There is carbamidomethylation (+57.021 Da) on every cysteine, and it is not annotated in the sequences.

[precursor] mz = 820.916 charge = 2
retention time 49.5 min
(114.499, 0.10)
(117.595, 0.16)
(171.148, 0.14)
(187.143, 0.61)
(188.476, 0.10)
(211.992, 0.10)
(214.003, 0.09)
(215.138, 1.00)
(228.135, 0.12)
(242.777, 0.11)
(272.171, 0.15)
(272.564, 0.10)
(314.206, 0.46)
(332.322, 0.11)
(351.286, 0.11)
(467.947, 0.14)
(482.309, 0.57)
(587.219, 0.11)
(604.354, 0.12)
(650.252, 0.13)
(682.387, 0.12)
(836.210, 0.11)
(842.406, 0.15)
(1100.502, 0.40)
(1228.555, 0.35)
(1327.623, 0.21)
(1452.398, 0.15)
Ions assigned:
187.143 → a2+
215.138 → b2+
228.135 → internal VQ
272.171 → y2+
314.206 → b3+
482.309 → y4+
682.387 → y6+
842.406 → y7+
1100.502 → y9+
1228.555 → y10+
1327.623 → y11+
Ranking:
* TIVVQEECAEPLPR - secure, 99%
Matched intensity: 69% | Bond coverage: 8 of 13 | Species: Nitrospira moscoviensis | Precursor neutral mass: 1639.817 Da | Residues whose order the peaks leave open: T1-I2, A9-E10, P11-L12, P13-R14

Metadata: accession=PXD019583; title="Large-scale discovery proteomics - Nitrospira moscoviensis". Derived from Nitrospira moscoviensis. Experimental condition: run type: fraction series; strain: M-1; genome: NZ_CP011801.1; material: cells; medium: NOB mineral salts medium with nitrite; setting: membrane bioreactor, steady state; extract: soluble protein fraction, high pH reversed-phase fractionated; fraction: high pH fraction 8. Digestion enzyme: trypsin. Measurements were performed with Q Exactive as the instrument.